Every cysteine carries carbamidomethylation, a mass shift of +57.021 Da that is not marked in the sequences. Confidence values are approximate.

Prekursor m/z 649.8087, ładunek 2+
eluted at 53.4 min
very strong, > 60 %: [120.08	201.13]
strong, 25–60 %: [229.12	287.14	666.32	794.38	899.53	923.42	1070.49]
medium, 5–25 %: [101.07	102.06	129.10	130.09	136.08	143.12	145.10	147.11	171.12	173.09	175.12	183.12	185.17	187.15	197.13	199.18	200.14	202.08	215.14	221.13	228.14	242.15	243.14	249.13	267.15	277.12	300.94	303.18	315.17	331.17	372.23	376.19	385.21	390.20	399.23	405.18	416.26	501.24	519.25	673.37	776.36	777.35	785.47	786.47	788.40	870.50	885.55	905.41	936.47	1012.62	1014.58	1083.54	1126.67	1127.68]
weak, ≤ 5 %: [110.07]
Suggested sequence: DLFEQFENEK
Match probability: 99%
Alternatives: none
Bond coverage: 7 of 9 | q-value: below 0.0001 | Observed mass: 1297.603 Da
Marked peaks:
a(2)	201.13
immonium F	120.08
b(2)	229.12
y(7)	923.42
y(8)	1070.49
y(5)	666.32
y(6)	794.38
int(FE)	277.12
int(FE-CO)	249.13
y(6)-NH3	777.35
y(3)	390.20
y(1)-H2O	129.10
y(4)	519.25
y(1)	147.11
b(3)	376.19
y(7)-H2O	905.41
int(FEQ)	405.18
immonium Q	101.07
immonium E	102.06
y(6)-H2O	776.36
y(1)-NH3	130.09
y(4)-H2O	501.24

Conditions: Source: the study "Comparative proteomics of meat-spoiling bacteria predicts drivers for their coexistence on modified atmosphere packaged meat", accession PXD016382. Conditions of this sample: material: bacterial cells; medium: meat simulation medium; time: exponential growth phase. The digesting enzyme was trypsin. The instrument in this experiment was Q Exactive HF-X; ions were fragmented by HCD.